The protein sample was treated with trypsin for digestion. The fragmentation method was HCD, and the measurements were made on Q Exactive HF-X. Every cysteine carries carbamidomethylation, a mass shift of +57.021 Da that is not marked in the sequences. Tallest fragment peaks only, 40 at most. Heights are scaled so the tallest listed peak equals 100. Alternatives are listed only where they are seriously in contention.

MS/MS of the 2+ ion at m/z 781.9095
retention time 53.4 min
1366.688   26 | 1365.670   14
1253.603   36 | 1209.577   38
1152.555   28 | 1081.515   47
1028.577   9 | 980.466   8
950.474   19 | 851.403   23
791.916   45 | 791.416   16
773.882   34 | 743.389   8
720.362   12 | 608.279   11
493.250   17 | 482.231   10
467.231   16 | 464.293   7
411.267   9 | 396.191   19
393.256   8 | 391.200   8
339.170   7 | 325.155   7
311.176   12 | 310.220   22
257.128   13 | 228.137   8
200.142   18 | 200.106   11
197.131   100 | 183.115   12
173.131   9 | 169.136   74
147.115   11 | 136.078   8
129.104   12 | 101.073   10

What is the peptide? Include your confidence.
PVITATQMLDSMQK, probability 99%

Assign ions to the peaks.
b2 = 197.131; a2 = 169.136; y9 = 1081.515; y11 = 1253.603; y10 = 1152.555; y12 = 1366.688; b3 = 310.220; y4 = 493.250; y1-H2O = 129.104; y5 = 608.279; y1 = 147.115; Imm-Q = 101.073; b4 = 411.267; y8 = 980.466; b4-H2O = 393.256; b5-H2O = 464.293

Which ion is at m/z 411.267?
The peak at m/z 411.267 is b4: the first 4 residues (PVIT), charge 1+.

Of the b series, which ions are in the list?
b2, b3 and b4.

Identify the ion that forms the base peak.
m/z: 197.131 | Ion: b2 | Description: the first 2 residues (PV), charge 1+